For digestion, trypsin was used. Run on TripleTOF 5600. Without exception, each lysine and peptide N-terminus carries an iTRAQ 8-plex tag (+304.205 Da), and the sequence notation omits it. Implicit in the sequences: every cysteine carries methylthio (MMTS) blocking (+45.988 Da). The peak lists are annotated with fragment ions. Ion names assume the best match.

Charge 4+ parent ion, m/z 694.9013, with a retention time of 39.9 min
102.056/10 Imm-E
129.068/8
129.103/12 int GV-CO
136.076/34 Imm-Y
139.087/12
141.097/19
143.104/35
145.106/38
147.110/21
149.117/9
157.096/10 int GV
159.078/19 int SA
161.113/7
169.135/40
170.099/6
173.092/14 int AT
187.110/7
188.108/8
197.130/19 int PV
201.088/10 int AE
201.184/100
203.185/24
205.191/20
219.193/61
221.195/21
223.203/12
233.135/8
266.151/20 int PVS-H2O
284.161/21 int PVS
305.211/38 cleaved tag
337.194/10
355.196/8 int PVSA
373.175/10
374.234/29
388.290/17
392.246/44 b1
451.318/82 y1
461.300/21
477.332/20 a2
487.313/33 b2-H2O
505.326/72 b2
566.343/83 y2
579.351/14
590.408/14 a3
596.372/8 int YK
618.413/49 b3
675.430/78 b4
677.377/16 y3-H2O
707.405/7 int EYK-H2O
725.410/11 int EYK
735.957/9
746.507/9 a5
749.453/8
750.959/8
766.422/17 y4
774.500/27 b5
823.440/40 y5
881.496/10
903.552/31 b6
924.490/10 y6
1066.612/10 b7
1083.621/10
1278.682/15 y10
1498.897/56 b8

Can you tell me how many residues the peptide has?
Number of residues: 18.

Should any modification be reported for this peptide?
No, there is none to report.

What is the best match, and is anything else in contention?
  SLIGVEYKPVSATGAEDK (99%)